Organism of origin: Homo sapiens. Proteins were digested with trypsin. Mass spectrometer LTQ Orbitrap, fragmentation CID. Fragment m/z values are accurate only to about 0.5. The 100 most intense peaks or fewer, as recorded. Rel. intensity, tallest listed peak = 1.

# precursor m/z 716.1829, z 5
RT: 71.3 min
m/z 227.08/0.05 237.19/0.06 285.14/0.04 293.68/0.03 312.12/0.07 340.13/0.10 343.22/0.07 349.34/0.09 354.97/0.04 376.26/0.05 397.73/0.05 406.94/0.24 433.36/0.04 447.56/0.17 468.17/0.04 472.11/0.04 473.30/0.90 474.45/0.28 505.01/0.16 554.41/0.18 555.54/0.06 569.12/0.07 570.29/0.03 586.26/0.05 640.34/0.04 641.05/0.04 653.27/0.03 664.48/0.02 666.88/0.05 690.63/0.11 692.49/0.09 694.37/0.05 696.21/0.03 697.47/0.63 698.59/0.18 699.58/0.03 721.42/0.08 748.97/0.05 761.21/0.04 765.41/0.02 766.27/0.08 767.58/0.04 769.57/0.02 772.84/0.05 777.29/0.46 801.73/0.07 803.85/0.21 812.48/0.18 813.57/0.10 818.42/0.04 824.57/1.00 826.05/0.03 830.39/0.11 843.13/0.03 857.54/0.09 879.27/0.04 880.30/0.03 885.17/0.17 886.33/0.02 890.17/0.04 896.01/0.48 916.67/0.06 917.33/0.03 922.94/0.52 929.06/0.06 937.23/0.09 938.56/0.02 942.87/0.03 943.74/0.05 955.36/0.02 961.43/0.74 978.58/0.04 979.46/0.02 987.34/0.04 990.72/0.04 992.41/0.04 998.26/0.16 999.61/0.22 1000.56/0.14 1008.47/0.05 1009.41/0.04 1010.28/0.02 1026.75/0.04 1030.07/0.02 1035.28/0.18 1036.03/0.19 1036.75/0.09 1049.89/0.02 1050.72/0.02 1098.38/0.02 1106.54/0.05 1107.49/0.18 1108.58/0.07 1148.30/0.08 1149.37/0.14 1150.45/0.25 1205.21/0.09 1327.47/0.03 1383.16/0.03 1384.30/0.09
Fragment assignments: 376.26 -> y(1), 473.30 -> y(2), 586.26 -> y(3), 812.48 -> y(5), 406.94 -> y(5)^2, 824.57 -> y(20)^3, 857.54 -> y(21)^3, 343.22 -> b(1), 697.47 -> b(4), 1008.47 -> b(7), 505.01 -> b(7)^2, 1107.49 -> b(8), 554.41 -> b(8)^2, 1149.37 -> b(19)^2, 1036.75 -> y(7)-H2O, 777.29 -> b(5)-NH3, 349.34 -> b(4)^2 or y(4)-H2O^2, 474.45 -> y(2) isotope, 698.59 -> b(4) isotope, 813.57 -> y(5) isotope, 1009.41 -> b(7) isotope, 1108.58 -> b(8) isotope
Call: (+229.16)-LPEQPVDVPSEIADSSM(+15.99)TRPQELPELPK(+229.16)
Estimated confidence: 90%
Error: -0.5 ppm
Share of listed intensity explained: 45%
Backbone bonds with an ion: 9 of 27
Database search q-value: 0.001
Source protein: Protein SON (SON, P18583)
Residues: 339-366